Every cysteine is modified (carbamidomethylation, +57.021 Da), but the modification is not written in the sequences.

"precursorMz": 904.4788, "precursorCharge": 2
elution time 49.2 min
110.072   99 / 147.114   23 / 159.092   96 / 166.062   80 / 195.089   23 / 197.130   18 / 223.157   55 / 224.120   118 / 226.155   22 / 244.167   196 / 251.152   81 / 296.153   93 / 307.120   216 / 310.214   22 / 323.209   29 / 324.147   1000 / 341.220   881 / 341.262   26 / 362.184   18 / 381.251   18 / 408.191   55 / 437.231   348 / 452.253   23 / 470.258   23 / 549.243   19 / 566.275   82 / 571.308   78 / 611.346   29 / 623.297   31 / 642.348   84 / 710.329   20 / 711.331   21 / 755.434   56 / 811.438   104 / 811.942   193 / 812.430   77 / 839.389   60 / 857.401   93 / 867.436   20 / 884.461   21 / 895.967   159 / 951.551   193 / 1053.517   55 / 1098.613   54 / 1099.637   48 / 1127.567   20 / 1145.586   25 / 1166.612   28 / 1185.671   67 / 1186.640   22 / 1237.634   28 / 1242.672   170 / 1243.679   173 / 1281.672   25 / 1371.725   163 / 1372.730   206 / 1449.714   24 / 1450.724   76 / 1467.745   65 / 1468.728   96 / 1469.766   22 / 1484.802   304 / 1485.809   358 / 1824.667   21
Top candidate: WHLEGSFPVLATEPPK
Confidence: 99%
PTMs: none
Molecular formula: C86H126N20O23
Calculated monoisotopic mass: 1806.9305 Da
Matched intensity: 85%
Backbone bonds with an ion: 14 of 15
Order not shown by the fragments: P8-V9
Annotation:
110.072	imm H
147.114	y(1)
159.092	imm W
197.130	internal PV
223.157	internal HL-28
226.155	y(2)-18
244.167	y(2)
251.152	internal HL
296.153	a(2)
310.214	internal PVL
323.209	y(3)-18
324.147	b(2)
341.220	y(3)
381.251	internal PVLA
437.231	b(3)
452.253	y(4)-18
470.258	y(4)
566.275	b(4)
571.308	y(5)
611.346	internal PVLATE
623.297	b(5)
642.348	y(6)
710.329	b(6)
755.434	y(7)
811.438	y(15)^2
811.942	y(15)^2 isotope
839.389	b(7)-18
857.401	b(7)
895.967	precursor-17^2
951.551	y(9)
1053.517	b(9)
1098.613	y(10)
1166.612	b(10)
1185.671	y(11)
1237.634	b(11)
1242.672	y(12)
1243.679	y(12) isotope
1371.725	y(13)
1372.730	y(13) isotope
1449.714	b(13)-18
1467.745	b(13)
1484.802	y(14)
1485.809	y(14) isotope

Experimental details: The specimen is from Homo sapiens. The fragments were produced by HCD.